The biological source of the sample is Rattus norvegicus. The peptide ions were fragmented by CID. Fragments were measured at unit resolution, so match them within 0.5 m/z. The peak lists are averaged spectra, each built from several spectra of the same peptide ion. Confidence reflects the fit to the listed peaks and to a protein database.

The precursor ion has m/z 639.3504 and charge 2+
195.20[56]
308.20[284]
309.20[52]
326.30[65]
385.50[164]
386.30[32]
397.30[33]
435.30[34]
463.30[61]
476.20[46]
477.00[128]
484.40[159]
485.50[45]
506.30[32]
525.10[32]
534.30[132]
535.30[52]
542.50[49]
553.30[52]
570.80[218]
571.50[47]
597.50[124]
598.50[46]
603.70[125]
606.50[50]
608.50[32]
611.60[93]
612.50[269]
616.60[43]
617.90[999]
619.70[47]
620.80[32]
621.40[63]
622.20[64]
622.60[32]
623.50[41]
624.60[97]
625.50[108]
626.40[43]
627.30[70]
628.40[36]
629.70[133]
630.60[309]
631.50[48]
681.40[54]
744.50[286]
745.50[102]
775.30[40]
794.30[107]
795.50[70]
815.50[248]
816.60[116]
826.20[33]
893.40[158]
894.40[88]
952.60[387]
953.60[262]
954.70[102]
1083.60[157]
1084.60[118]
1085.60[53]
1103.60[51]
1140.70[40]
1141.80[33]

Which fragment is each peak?
385.50 is y_3 +PIR, 484.40 is y_4 +V, 597.50 is y_5 +I, 744.50 is y_6 +F, 815.50 is y_7 +A, 952.60 is y_8 +H, 477.00 is y_8 2+, 1083.60 is y_9 +M, 542.50 is y_9 2+, 1140.70 is y_10 +G, 570.80 is y_10 2+, 195.20 is b_2 +HG, 326.30 is b_3 +M, 463.30 is b_4 +H, 534.30 is b_5 +A, 681.40 is b_6 +F, 794.30 is b_7 +I, 893.40 is b_8 +V, 1103.60 is b_10 +PI, 308.20 is b_3-H2O, 435.30 is a_4, 506.30 is a_5, 630.60 is parent-H2O 2+, 485.50 is y_4 isotope, 535.30 is b_5 isotope, 598.50 is y_5 isotope, 745.50 is y_6 isotope, 816.60 is y_7 isotope, 894.40 is b_8 isotope, 953.60 is y_8 isotope, 1084.60 is y_9 isotope, 1141.80 is y_10 isotope

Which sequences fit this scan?
1. HGMHAFIVPIR | 0.99

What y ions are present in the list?
y3, y4, y5, y6, y7, y8, y9 and y10.

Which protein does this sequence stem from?
Peroxisomal acyl-coenzyme A oxidase 2 (Acox2, P97562), residues 215 to 225.